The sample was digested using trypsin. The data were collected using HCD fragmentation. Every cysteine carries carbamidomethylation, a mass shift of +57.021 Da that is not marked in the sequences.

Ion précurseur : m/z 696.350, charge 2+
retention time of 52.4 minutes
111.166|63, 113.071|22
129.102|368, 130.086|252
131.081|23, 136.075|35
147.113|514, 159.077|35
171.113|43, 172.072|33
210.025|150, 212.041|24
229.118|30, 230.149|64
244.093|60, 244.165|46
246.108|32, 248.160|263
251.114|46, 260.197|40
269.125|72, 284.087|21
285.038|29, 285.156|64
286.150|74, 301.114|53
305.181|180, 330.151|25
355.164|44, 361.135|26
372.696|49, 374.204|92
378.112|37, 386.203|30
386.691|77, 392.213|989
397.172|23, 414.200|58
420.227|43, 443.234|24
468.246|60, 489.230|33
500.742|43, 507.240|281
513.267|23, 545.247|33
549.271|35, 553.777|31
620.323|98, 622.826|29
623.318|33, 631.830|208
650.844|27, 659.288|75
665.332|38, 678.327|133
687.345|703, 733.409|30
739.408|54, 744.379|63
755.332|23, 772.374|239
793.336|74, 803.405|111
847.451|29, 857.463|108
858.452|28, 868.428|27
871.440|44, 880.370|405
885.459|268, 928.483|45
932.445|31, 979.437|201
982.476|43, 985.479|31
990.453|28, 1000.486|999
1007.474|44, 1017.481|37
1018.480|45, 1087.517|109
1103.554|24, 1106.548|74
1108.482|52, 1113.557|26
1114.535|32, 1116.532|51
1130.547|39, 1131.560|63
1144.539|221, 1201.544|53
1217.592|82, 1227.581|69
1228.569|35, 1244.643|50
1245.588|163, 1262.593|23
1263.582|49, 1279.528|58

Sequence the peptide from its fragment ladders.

The precursor ion (m/z 696.350, charge 2+) has a neutral mass of 1390.685 Da.

y series from the C-terminal end, starting value H2O + H+ (19.018):
y1 147.113: +128.095 = K
y2 248.160: +101.047 = T
y3 305.181: +57.021 = G
y4 392.213: +87.032 = S
y5 507.240: +115.027 = D
y6 620.323: +113.083 = L/I
y7 733.409: +113.086 = L/I
y8 847.451: +114.042 = N
y9 1007.474: +160.023 = C(+57.02)
y10 1106.548: +99.074 = V
What remains between the final y ion and the whole peptide (MH+)? 285.14 = maybe E + R, or V + W; order not shown

Reading from the N-terminal end, the b series starts at a proton (1.007):
b2 286.150: +285.143 = maybe E + R, or V + W; order not shown
b4 545.247: +259.097 = maybe C(+57.02) + V, or M + Q; order not shown
b5 659.288: +114.041 = N
b6 772.374: +113.086 = L/I
b7 885.459: +113.085 = L/I
b8 1000.486: +115.027 = D
b9 1087.517: +87.031 = S
b10 1144.539: +57.022 = G
b11 1245.588: +101.049 = T
From the final b ion to the full peptide (MH+, water subtracted): 128.09 = K

Partial sequence: [285.143]VCNLLDSGTK. I and L are not distinguished.

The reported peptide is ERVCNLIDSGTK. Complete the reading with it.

285.143 Da is ER, whose residues add up to 285.144.
Whole peptide: calculated 1390.687 Da, measured 1390.685.

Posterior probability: 0.99
Annotated peaks: y1 (147.113) | y2 (248.160) | y3 (305.181) | y4 (392.213) | y5 (507.240) | y6 (620.323) | y7 (733.409) | y8 (847.451) | y9 (1007.474) | y10 (1106.548) | y10++ (553.777) | y11++ (631.830) | b2 (286.150) | b4 (545.247) | b5 (659.288) | b6 (772.374) | b6++ (386.691) | b7 (885.459) | b7++ (443.234) | b8 (1000.486) | b8++ (500.742) | b9 (1087.517) | b10 (1144.539) | b11 (1245.588) | y1-H2O (129.102) | y1-NH3 (130.086) | y2-H2O (230.149) | y4-H2O (374.204) | y5-H2O (489.230) | y9-NH3 (990.453) | y11-H2O (1244.643) | y11-H2O++ (622.826) | y11-NH3++ (623.318) | b2-NH3 (269.125) | b7-NH3 (868.428) | b8-H2O (982.476) | b11-H2O (1227.581) | b11-NH3 (1228.569) | a6 (744.379) | a7 (857.463) | a11 (1217.592) | parent-H2O++ (687.345) | int(GT-CO) (131.081) | int(GT) (159.077) | int(ID) (229.118) | int(SGT) (246.108) | int(DSGT) (361.135)